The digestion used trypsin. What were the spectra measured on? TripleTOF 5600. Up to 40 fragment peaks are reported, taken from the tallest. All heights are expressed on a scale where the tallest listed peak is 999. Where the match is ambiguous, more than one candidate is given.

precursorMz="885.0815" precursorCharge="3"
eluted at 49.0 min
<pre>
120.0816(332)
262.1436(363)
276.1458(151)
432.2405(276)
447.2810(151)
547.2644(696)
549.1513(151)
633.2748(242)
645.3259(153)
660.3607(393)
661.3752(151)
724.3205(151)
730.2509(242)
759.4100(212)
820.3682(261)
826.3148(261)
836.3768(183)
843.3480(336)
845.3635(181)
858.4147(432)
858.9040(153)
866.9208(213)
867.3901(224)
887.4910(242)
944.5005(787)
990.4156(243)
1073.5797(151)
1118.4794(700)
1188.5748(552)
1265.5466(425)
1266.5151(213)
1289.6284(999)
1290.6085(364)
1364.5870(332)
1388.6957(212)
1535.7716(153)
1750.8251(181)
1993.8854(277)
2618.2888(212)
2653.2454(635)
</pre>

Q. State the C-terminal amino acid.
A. K (lysine).

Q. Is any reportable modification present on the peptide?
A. No, nothing to report.

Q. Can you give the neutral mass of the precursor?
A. That works out to 2652.223 Da: (m/z − 1.00728) × 3.

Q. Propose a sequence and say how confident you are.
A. NGQDGEELFQFVTDEGQVIDGLDK, probability 0.99

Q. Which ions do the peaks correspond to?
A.
262.1436,y2
432.2405,y4
547.2644,y5
660.3607,y6
759.4100,y7
887.4910,y8
944.5005,y9
1188.5748,y11
1289.6284,y12
645.3259,y12^2
1388.6957,y13
1535.7716,y14
730.2509,b7
843.3480,b8
990.4156,b9
1118.4794,b10
1265.5466,b11
1364.5870,b12
1993.8854,b18
826.3148,b8-NH3
2653.2454,precursor
120.0816,imm. F

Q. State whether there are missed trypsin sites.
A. No missed sites.

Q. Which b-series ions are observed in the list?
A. b7, b8, b9, b10, b11, b12 and b18.

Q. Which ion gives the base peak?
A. m/z: 1289.6284 | Ion: y12 | Description: the last 12 residues (TDEGQVIDGLDK), charge 1+